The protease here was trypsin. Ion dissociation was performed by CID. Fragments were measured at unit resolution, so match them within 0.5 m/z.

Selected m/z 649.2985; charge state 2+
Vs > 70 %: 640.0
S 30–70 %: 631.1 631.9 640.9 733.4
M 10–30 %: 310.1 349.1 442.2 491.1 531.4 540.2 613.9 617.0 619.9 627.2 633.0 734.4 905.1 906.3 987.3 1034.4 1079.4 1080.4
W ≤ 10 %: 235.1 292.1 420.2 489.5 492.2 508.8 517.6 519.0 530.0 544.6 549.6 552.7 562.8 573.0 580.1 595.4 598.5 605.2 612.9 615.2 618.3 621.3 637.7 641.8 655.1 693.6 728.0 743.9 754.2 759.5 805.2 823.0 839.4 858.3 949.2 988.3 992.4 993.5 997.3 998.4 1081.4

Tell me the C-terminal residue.
K = lysine.

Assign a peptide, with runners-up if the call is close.
  AFSSGDLEAADSK (near certain, 99%)

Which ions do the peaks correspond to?
349.1 = y(3) | 420.2 = y(4) | 491.1 = y(5) | 540.2 = y(11) 2+ | 613.9 = y(12) 2+ | 619.9 = y(6) | 640.0 = precursor-H2O 2+ | 733.4 = y(7) | 734.4 = y(7) M+1 | 905.1 = y(9) | 949.2 = b(10) | 992.4 = y(10) | 1079.4 = y(11)

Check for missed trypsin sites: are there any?
Count: 0.